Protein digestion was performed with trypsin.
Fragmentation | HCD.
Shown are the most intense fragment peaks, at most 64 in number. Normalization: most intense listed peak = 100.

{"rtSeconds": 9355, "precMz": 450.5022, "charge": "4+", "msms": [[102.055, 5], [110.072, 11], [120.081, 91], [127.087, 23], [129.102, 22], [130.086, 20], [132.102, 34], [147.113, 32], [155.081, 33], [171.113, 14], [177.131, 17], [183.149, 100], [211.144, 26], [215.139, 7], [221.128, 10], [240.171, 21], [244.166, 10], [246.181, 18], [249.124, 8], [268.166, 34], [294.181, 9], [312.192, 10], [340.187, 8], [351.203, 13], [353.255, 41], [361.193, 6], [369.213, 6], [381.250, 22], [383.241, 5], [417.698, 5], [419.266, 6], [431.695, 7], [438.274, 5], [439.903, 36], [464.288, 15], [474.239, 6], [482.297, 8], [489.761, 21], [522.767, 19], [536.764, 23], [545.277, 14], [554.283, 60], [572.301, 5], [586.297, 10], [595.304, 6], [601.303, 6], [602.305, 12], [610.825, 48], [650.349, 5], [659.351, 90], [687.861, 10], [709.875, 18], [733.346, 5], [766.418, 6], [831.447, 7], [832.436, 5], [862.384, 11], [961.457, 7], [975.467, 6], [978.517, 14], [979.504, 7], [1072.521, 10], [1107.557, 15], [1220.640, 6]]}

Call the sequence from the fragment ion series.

The precursor is at m/z 450.5022, its charge is 4+, and its neutral mass is 1797.980 Da.

In the y series, reading runs from the C-terminus and begins at water plus a proton (19.018):
y1 147.113: +128.095 = K
y2 246.181: +99.068 = V
y3 383.241: +137.060 = H
y(n) 831.447: +448.206 = residues left unassigned
y(n) 978.517: +147.070 = F
y(n) 1107.557: +129.040 = E
y(n) 1220.640: +113.083 = L/I
Whole peptide (MH+) minus the last y ion: 578.35 = residues left unassigned

Series: b; read from: N-terminus; start: a proton (1.007):
b2 171.113: +170.106 = maybe A + V, or G + L/I; order not shown
b3 268.166: +97.053 = P
b4 381.250: +113.084 = L/I
b5 482.297: +101.047 = T

The complement of y 1220.640 lies 97.06 from b 482.297: P

So far the sequence reads [170.106 Da]PLTPLEF[448.206 Da]HVK, with masses in place of the unread parts. Mass does not tell L from I, so L stands for either.

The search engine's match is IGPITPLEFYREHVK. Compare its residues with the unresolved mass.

170.106 = IG (calculated 170.106)
448.206 = YRE (calculated 448.207)
Its calculated mass is 1797.978 Da, and the precursor gives 1797.980.

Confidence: very high
Labelled peaks:
Imm-E 102.055
Imm-H 110.072
Imm-F 120.081
internal-GP-CO 127.087
y1-H2O 129.102
y1-NH3 130.086
y1 147.113
internal-GP 155.081
b2 171.113
internal-PI-CO 183.149
internal-PI 211.144
internal-IT 215.139
a3 240.171
y2 246.181
b3 268.166
internal-PIT-H2O 294.181
internal-PIT 312.192
internal-PLE 340.187
a4 353.255
internal-GPIT 369.213
b4 381.250
y3 383.241
y10+++ 439.903
b5-H2O 464.288
b5 482.297
y7++ 489.761
y8-H2O++ 545.277
y8++ 554.283
y9++ 610.825
y10-H2O++ 650.349
y10++ 659.351
y11++ 709.875
y12++ 766.418
y6 831.447
y7 978.517
y8 1107.557
y9 1220.640